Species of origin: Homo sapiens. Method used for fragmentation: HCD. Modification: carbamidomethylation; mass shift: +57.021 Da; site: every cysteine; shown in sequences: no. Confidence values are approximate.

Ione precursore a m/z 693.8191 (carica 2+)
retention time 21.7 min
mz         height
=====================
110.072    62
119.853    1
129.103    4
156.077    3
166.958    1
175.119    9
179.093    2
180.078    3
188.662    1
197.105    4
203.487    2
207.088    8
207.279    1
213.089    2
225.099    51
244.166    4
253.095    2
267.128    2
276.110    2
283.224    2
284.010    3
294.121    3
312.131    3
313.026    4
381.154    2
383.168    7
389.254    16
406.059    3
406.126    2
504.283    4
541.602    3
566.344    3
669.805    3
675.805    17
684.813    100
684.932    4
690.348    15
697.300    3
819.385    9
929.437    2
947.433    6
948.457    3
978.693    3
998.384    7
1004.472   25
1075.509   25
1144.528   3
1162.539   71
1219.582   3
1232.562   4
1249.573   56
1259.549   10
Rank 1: HSSAGQEGEDTLR
Estimated confidence: secure
Modified residues: none
Elemental formula: C54H87N19O24
Protein's organism: Homo sapiens
Measured neutral mass: 1385.624 Da
Residues the ladder does not order: G8-E9, T11-L12
Annotated peaks: immonium H at 110.072 | y(1) at 175.119 | a(2) at 197.105 | b(2)-H2O at 207.088 | b(2) at 225.099 | b(6)-NH3++ at 276.110 | b(3)-H2O at 294.121 | b(3) at 312.131 | b(4) at 383.168 | y(3) at 389.254 | y(4) at 504.283 | prec-H2O++ at 684.813 | y(6) at 690.348 | b(7) at 697.300 | y(7) at 819.385 | y(8)-H2O at 929.437 | y(8) at 947.433 | b(10) at 998.384 | y(9) at 1004.472 | y(10) at 1075.509 | y(11)-H2O at 1144.528 | y(11) at 1162.539 | y(12)-NH3 at 1232.562 | y(12) at 1249.573